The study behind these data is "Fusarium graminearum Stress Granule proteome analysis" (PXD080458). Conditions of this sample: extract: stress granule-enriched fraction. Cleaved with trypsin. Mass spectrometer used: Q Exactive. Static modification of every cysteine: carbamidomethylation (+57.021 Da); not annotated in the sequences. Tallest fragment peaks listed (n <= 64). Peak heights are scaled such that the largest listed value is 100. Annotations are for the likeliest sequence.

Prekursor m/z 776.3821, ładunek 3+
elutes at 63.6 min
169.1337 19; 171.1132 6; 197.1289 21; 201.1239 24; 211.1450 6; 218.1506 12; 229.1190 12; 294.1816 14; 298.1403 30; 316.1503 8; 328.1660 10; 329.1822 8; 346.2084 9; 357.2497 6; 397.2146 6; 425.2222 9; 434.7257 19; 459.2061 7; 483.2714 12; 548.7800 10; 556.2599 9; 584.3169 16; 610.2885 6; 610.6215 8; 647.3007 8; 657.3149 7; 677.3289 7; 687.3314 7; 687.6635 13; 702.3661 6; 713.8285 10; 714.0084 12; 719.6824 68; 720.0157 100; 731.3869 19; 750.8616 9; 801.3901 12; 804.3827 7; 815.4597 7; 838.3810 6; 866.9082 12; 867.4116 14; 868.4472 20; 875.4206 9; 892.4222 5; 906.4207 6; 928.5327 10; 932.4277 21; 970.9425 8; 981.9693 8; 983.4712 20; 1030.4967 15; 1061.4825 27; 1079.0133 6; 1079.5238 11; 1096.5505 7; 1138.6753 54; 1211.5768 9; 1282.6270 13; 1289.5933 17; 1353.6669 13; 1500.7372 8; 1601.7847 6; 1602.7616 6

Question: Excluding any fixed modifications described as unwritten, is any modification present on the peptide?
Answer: None to report.

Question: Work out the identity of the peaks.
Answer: 218.15 y2 +AK, 346.21 y3 +Q, 483.27 y4 +H, 584.32 y5 +T, 731.39 y6 +F, 868.45 y7 +H, 434.73 y7++, 983.47 y8 +D, 1096.55 y9 +I, 548.78 y9++, 1211.58 y10 +D, 1282.63 y11 +A, 1353.67 y12 +A, 677.33 y12++, 1500.74 y13 +F, 750.86 y13++, 1601.78 y14 +T, 801.39 y14++, 866.91 y15++ +M, 932.43 y16++ +M, 981.97 y17++ +V, 1030.50 y18++ +P, 687.33 y18+++, 1079.01 y19++ +P, 719.68 y19+++, 171.11 b2 +VA, 201.12 y2-NH3, 329.18 y3-NH3, 1079.52 y9-NH3, 294.18 PPV internal, 425.22 PPVM internal, 556.26 PPVMM internal, 657.31 PPVMMT internal, 687.66 y18+++ 13C, 720.02 y19+++ 13C, 867.41 y15++ 13C

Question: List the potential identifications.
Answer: VAPPVMMTFAADIDHFTHQAK
How sure: 99%